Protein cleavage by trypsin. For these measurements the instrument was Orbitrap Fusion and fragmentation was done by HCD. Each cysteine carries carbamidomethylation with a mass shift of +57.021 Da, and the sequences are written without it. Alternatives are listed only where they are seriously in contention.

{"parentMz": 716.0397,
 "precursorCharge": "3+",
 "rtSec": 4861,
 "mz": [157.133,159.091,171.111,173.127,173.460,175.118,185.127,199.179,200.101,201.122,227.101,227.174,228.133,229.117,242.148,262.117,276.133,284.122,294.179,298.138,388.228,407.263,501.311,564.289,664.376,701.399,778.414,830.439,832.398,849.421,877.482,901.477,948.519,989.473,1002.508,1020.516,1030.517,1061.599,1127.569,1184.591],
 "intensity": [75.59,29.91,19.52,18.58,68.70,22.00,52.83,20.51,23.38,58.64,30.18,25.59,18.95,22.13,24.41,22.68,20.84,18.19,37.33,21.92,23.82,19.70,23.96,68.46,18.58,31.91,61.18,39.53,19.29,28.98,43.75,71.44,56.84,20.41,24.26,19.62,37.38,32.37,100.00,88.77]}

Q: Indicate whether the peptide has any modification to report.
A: None to report.

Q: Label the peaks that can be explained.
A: 294.179 = y2 | 407.263 = y3 | 701.399 = y5 | 830.439 = y6 | 901.477 = y7 | 1030.517 = y8 | 1127.569 = y9 | 564.289 = y9²⁺ | 1184.591 = y10 | 185.127 = b2 | 242.148 = b3 | 849.421 = b8 | 832.398 = b8-NH3 | 157.133 = a2 | 171.111 = internal LG | 200.101 = internal AQ | 227.101 = internal PE | 228.133 = internal NL | 262.117 = internal FN | 276.133 = internal QF | 284.122 = internal GPE | 298.138 = internal PEA

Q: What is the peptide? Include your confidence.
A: ALGFAQFNLGPEAEFFLFK
Probability: 0.99

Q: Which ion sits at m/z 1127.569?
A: The ion at m/z 1127.569 is y9, corresponding to the last 9 residues (PEAEFFLFK), charge 1+.

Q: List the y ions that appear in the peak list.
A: y2, y3, y5, y6, y7, y8, y9 and y10.

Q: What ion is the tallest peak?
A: m/z 1127.569 is labelled y9, which refers to the last 9 residues (PEAEFFLFK), charge 1+.